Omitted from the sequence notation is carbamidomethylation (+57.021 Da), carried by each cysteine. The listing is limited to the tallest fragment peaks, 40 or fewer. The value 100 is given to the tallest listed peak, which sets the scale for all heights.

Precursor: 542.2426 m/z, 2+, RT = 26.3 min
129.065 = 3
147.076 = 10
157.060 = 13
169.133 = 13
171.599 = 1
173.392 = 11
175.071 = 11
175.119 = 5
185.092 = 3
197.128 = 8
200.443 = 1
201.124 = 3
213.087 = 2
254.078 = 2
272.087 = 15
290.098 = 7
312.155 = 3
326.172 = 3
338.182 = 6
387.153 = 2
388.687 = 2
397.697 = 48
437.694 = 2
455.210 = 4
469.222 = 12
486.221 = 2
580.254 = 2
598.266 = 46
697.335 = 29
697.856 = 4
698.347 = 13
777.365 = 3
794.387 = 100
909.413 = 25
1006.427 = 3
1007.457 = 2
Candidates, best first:
#1 SSDPVEMYR 0.99
Modified residues: none | Mass error: +0.4 ppm | Explained intensity: 89% | Cleavages seen: 7 of 8 | From protein: Glutamyl-tRNA(Gln) amidotransferase subunit A (gatA1, A0A0D8FW34) | Measured neutral mass: 1082.471 Da
Fragment matches: a2 = 147.076; b2-H2O = 157.060; int. PV-CO = 169.133; b2 = 175.071; y1 = 175.119; int. DP-CO = 185.092; int. PV = 197.128; int. DP = 213.087; b3-H2O = 272.087; b3 = 290.098; int. DPV = 312.155; int. PVE = 326.172; y2 = 338.182; b4 = 387.153; y6-H2O++ = 388.687; y6++ = 397.697; y7++ = 455.210; y3 = 469.222; b5 = 486.221; y4-H2O = 580.254; y4 = 598.266; y5 = 697.335; y6-NH3 = 777.365; y6 = 794.387; y7 = 909.413

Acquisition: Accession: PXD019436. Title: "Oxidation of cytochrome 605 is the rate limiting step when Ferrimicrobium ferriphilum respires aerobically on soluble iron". Organism of origin: Ferrimicrobium acidiphilum DSM 19497. Recorded for this sample: run type: fraction series; strain: DSM 19497; material: cells; fraction: basic reverse phase fraction 03. For digestion, trypsin was used. Instrument: Orbitrap Fusion, HCD.